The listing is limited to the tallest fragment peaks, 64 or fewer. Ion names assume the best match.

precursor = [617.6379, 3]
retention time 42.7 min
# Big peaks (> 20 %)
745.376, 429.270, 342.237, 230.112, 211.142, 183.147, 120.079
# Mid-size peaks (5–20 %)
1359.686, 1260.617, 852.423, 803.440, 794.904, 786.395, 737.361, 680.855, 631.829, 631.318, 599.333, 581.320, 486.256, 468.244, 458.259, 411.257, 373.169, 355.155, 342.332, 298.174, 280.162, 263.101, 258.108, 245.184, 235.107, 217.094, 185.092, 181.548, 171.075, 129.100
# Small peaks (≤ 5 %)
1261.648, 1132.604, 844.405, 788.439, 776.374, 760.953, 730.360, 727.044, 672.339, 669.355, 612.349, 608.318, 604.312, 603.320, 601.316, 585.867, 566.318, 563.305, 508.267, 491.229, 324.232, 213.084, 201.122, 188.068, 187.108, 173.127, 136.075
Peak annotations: imm. F at 120.08; y2-NH3 at 213.08; y2 at 230.11; a2 at 235.11; b2 at 263.10; y11²⁺ at 631.32; y12-NH3²⁺ at 672.34; y12²⁺ at 680.86; y13²⁺ at 745.38; y14-NH3²⁺ at 786.40; y14²⁺ at 794.90; y15²⁺ at 852.42; b11-H2O at 1260.62; y11 at 1261.65
Possible peptides:
1. FDVEVGRTIC(cam)TKSQPN (0.90)
Modifications: carbamidomethylation on C10 | Monoisotopic mass: 1849.8992 Da | Precursor error: -4.0 ppm | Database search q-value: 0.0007 | Observed mass: 1849.892 Da | Order not shown by the fragments: G6-Q14, P15-N16

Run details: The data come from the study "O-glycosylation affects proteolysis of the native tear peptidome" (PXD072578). Sample species: Homo sapiens. Sample details: material: tear fluid; extract: endogenous peptides (10 kDa filtrate). Protease digestion: not performed. The mass spectrometer used was Orbitrap Eclipse, with HCD as the fragmentation method.